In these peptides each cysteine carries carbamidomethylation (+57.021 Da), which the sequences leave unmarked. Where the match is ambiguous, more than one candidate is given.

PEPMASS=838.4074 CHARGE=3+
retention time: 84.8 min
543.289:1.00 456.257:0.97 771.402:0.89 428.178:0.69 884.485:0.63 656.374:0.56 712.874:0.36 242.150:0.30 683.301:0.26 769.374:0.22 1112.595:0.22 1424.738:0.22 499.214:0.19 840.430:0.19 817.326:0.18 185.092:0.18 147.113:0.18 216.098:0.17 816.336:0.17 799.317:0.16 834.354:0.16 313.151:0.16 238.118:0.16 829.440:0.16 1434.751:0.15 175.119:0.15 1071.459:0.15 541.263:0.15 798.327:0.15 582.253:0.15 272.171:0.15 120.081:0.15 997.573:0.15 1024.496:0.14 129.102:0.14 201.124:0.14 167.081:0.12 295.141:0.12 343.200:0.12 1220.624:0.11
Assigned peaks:
- y(1), 175.12
- y(2), 272.17
- y(4), 456.26
- y(5), 543.29
- y(6), 656.37
- y(7), 771.40
- y(8), 884.49
- y(9), 997.57
- y(10), 1112.60
- y(13), 1424.74
- y(13)(2+), 712.87
- y(16)(2+), 840.43
- b(8), 834.35
- b(5)-H2O, 499.21
- b(8)-H2O, 816.34
- b(8)-NH3, 817.33
- b(11)-H2O, 1071.46
- internal PS-H2O, 167.08
- internal PS, 185.09
- internal LS, 201.12
- internal TN, 216.10
- internal PSQ-H2O, 295.14
- internal PSQ, 313.15
- internal PSQD, 428.18
- internal PSQDL, 541.26
ID: EATNTTSEPSAPSQDLLDLSPSPR [0.90]
Backbone bonds with an ion: 11 of 23
Protein's organism: Homo sapiens

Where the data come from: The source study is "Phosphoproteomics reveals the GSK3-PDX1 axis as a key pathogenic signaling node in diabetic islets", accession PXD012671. Species listed for the study: Homo sapiens and Mus musculus. The sample: material: pancreatic islets. Digestion of the proteins employed trypsin. Mass spectrometer: Q Exactive. Fragmentation method: HCD.